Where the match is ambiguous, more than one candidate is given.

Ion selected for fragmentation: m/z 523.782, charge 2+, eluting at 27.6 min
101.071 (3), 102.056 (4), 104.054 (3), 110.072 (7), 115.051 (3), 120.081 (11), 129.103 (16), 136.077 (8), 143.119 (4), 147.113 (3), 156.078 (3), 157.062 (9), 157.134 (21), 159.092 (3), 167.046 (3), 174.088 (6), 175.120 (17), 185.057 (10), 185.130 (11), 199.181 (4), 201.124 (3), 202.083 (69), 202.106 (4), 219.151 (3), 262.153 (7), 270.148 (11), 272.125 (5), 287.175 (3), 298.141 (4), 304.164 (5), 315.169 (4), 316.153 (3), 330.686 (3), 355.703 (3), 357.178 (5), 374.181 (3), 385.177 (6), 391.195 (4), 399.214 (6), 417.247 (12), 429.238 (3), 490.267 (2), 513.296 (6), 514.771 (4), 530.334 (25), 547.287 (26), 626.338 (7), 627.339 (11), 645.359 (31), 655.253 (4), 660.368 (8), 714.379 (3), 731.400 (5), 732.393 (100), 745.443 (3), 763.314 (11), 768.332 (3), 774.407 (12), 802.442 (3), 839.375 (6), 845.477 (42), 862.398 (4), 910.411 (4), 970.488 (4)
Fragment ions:
102.06: Imm-E
174.09: a2
175.12: y1
185.06: b2-NH3
201.12: int(IS)
202.08: b2
287.18: a3
298.14: b3-NH3
304.16: y2
315.17: b3
316.15: int(ISD)
385.18: b4-NH3
417.25: y3
429.24: int(ISDL)
514.77: prec-H2O²⁺
530.33: y4
645.36: y5
714.38: y6-H2O
732.39: y6
845.48: y7
Candidate: SNISDLIER (99%)
Modifications: none; Molecular formula: C43H75N13O17; Explained intensity: 55%; Bond coverage: 7 of 8; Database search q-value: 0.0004; Protein match: Transcriptional regulator CtsR (SAMN02745219_02747, A0A1M6JYY4); Position in protein: 2-10; Observed mass: 1045.549 Da; Residues whose order the peaks leave open: S1-N2

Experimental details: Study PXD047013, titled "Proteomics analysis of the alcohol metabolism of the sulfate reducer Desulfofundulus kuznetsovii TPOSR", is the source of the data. Organism of origin: Desulfofundulus sp. TPOSR. Recorded for this sample: strain: TPOSR (DSM 110707); genome: GCF_011393055.1; material: cells; treatment: lactate (20 mM) as electron donor; time: mid-exponential phase. The digesting enzyme was trypsin. Mass spectrometer Orbitrap Exploris 480, fragmentation HCD.